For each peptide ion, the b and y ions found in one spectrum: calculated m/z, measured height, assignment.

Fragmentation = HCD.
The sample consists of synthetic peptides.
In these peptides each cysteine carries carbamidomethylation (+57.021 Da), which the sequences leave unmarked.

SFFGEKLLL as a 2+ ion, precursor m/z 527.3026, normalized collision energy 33
<peaks>
	132.102: 51.1 "y_1"
	235.108: 91.3 "b_2"
	245.186: 18.5 "y_2"
	382.176: 6.5 "b_3"
	486.365: 28.3 "y_4"
	568.240: 16.3 "b_5"
	615.408: 6.5 "y_5"
	672.429: 63.0 "y_6"
	696.335: 12.0 "b_6"
	809.419: 64.1 "b_7"
	819.497: 100.0 "y_7"
	922.503: 16.3 "b_8"
</peaks>

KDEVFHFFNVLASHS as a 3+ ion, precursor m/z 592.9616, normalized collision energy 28
<peaks>
	243.109: 50.0 "y_2"
	244.129: 7.1 "b_2"
	330.141: 28.6 "y_3"
	378.687: 100.0 "b_6^2"
	401.178: 42.8 "y_4"
	452.222: 64.3 "b_7^2"
	514.262: 71.4 "y_5"
	525.756: 35.7 "b_8^2"
	579.788: 28.6 "y_10^2"
	582.777: 64.3 "b_9^2"
	613.330: 28.6 "y_6"
	619.309: 35.7 "b_5"
	632.311: 57.1 "b_10^2"
	653.322: 14.3 "y_11^2"
	688.854: 21.4 "b_11^2"
	702.857: 7.1 "y_12^2"
	724.372: 21.4 "b_12^2"
	727.373: 50.0 "y_7"
	756.367: 57.1 "b_6"
	767.378: 21.4 "y_13^2"
	767.888: 35.7 "b_13^2"
	824.891: 64.3 "y_14^2"
	874.442: 50.0 "y_8"
	903.436: 7.1 "b_7"
	1021.510: 21.4 "y_9"
</peaks>

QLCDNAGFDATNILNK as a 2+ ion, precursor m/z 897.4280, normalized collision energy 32
<peaks>
	147.113: 26.0 "y_1"
	242.150: 32.0 "b_2"
	261.156: 91.0 "y_2"
	374.240: 84.0 "y_3"
	402.181: 21.0 "b_3"
	487.324: 30.0 "y_4"
	517.208: 8.0 "b_4"
	601.367: 34.0 "y_5"
	702.288: 17.0 "b_6"
	702.414: 33.0 "y_6"
	759.309: 3.0 "b_7"
	773.452: 37.0 "y_7"
	906.377: 4.0 "b_8"
	1021.404: 3.0 "b_9"
	1035.547: 28.0 "y_9"
	1092.568: 100.0 "y_10"
	1163.605: 33.0 "y_11"
	1277.648: 19.0 "y_12"
	1392.675: 22.0 "y_13"
	1552.706: 28.0 "y_14"
	1665.790: 2.0 "y_15"
</peaks>

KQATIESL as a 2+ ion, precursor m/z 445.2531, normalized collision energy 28
<peaks>
	132.102: 60.0 "y_1"
	219.134: 100.0 "y_2"
	257.161: 4.0 "b_2"
	328.198: 7.0 "b_3"
	336.190: 4.0 "b_6^2"
	348.177: 6.0 "y_3"
	379.706: 5.0 "b_7^2"
	429.246: 11.0 "b_4"
	542.330: 38.0 "b_5"
	671.372: 68.0 "b_6"
	758.404: 46.0 "b_7"
</peaks>

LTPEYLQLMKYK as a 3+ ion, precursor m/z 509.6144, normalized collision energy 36
<peaks>
	147.113: 66.7 "y_1"
	215.139: 94.7 "b_2"
	310.176: 100.0 "y_2"
	341.701: 2.7 "y_5^2"
	438.271: 73.3 "y_3"
	462.273: 10.7 "y_7^2"
	543.804: 17.3 "y_8^2"
	569.312: 85.4 "y_4"
	656.852: 44.0 "y_10^2"
	682.396: 76.0 "y_5"
	810.454: 68.0 "y_6"
	923.538: 61.3 "y_7"
	1086.602: 69.3 "y_8"
	1215.644: 30.7 "y_9"
</peaks>

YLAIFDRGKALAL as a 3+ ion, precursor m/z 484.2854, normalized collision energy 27
<peaks>
	132.102: 4.0 "y_1"
	203.139: 4.0 "y_2"
	277.155: 14.0 "b_2"
	348.192: 2.0 "b_3"
	495.790: 6.0 "y_9^2"
	552.332: 12.0 "y_10^2"
	587.851: 100.0 "y_11^2"
	644.393: 24.0 "y_12^2"
	990.573: 3.0 "y_9"
</peaks>

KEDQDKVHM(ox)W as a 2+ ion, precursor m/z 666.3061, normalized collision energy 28
<peaks>
	352.133: 62.0 "y_2"
	373.172: 24.0 "b_3"
	489.191: 43.0 "y_3"
	490.743: 23.0 "b_8^2"
	564.261: 100.0 "b_9^2"
	602.259: 38.0 "y_9^2"
	616.257: 26.0 "b_5"
	716.355: 30.0 "y_5"
	843.421: 41.0 "b_7"
	959.440: 19.0 "y_7"
	980.480: 77.0 "b_8"
	1074.467: 37.0 "y_8"
	1203.510: 26.0 "y_9"
</peaks>

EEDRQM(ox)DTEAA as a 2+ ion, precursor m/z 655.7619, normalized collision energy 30
<peaks>
	161.092: 75.0 "y_2"
	511.198: 20.0 "b_8^2"
	575.719: 35.0 "b_9^2"
	611.238: 16.0 "b_10^2"
	658.279: 20.0 "b_5"
	805.315: 22.0 "b_6"
	920.341: 30.0 "b_7"
	1021.389: 33.0 "b_8"
	1150.432: 100.0 "b_9"
</peaks>

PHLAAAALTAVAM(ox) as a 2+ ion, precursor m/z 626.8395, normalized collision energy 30
<peaks>
	166.053: 58.0 "y_1"
	235.119: 12.0 "b_2"
	237.090: 100.0 "y_2"
	316.679: 2.0 "b_7^2"
	336.159: 15.0 "y_3"
	348.203: 5.0 "b_3"
	373.221: 4.0 "b_8^2"
	407.196: 6.0 "y_4"
	419.240: 4.0 "b_4"
	423.745: 14.0 "b_9^2"
	459.264: 11.0 "b_10^2"
	490.277: 7.0 "b_5"
	508.244: 4.0 "y_5"
	508.798: 5.0 "b_11^2"
	544.317: 2.0 "b_12^2"
	561.314: 12.0 "b_6"
	621.328: 1.0 "y_6"
	632.352: 20.0 "b_7"
	745.436: 22.0 "b_8"
	846.483: 13.0 "b_9"
	917.520: 31.0 "b_10"
	1016.589: 24.0 "b_11"
	1087.626: 11.0 "b_12"
</peaks>

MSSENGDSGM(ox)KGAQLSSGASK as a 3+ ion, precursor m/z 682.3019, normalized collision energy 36
<peaks>
	147.113: 25.0 "y_1"
	219.080: 53.0 "b_2"
	234.145: 72.0 "y_2"
	305.182: 15.0 "y_3"
	306.112: 9.0 "b_3"
	362.203: 40.0 "y_4"
	435.154: 3.0 "b_4"
	449.235: 56.0 "y_5"
	517.285: 14.0 "y_11^2"
	536.267: 90.0 "y_6"
	590.803: 6.0 "y_12^2"
	619.314: 15.0 "y_13^2"
	649.352: 58.0 "y_7"
	662.830: 31.0 "y_14^2"
	720.343: 9.0 "y_15^2"
	748.854: 29.0 "y_16^2"
	777.410: 28.0 "y_8"
	805.876: 31.0 "y_17^2"
	848.447: 22.0 "y_9"
	870.397: 9.0 "y_18^2"
	905.469: 100.0 "y_10"
	913.913: 18.0 "y_19^2"
	957.429: 23.0 "y_20^2"
	1033.564: 31.0 "y_11"
	1237.620: 6.0 "y_13"
	1324.653: 5.0 "y_14"
</peaks>

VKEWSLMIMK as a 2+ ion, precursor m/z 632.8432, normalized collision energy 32
<peaks>
	147.113: 80.0 "y_1"
	228.171: 34.0 "b_2"
	278.153: 30.0 "y_2"
	357.213: 29.0 "b_3"
	391.237: 16.0 "y_3"
	522.278: 18.0 "y_4"
	543.293: 9.0 "b_4"
	583.309: 66.0 "y_9^2"
	635.362: 12.0 "y_5"
	722.394: 33.0 "y_6"
	874.449: 9.0 "b_7"
	908.473: 56.0 "y_7"
	987.533: 6.0 "b_8"
	1037.516: 100.0 "y_8"
	1118.574: 24.0 "b_9"
	1165.611: 5.0 "y_9"
</peaks>

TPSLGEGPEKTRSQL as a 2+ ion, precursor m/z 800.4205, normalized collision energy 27
<peaks>
	585.288: 33.3 "b_6"
	601.312: 33.3 "y_11^2"
	657.854: 33.3 "y_12^2"
	701.370: 100.0 "y_13^2"
	734.873: 66.7 "b_14^2"
	749.897: 100.0 "y_14^2"
	958.532: 33.3 "y_8"
	1015.553: 100.0 "y_9"
	1201.617: 100.0 "y_11"
</peaks>

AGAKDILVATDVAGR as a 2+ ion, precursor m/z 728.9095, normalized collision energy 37
<peaks>
	129.066: 3.0 "b_2"
	175.119: 20.0 "y_1"
	200.103: 3.0 "b_3"
	303.178: 3.0 "y_3"
	328.198: 9.0 "b_4"
	402.246: 47.0 "y_4"
	443.225: 46.0 "b_5"
	517.273: 9.0 "y_5"
	556.309: 22.0 "b_6"
	613.343: 3.0 "b_13^2"
	618.321: 19.0 "y_6"
	629.362: 3.0 "y_12^2"
	669.393: 8.0 "b_7"
	689.358: 62.0 "y_7"
	788.426: 70.0 "y_8"
	901.510: 100.0 "y_9"
	1014.594: 50.0 "y_10"
	1129.621: 61.0 "y_11"
</peaks>

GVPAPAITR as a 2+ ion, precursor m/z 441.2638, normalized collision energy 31
<peaks>
	157.097: 6.0 "b_2"
	175.119: 3.0 "y_1"
	254.150: 3.0 "b_3"
	276.167: 2.0 "y_2"
	279.174: 88.0 "y_5^2"
	314.692: 4.0 "y_6^2"
	363.219: 16.0 "y_7^2"
	389.251: 7.0 "y_3"
	460.288: 11.0 "y_4"
	557.341: 100.0 "y_5"
	628.378: 15.0 "y_6"
	725.430: 33.0 "y_7"
</peaks>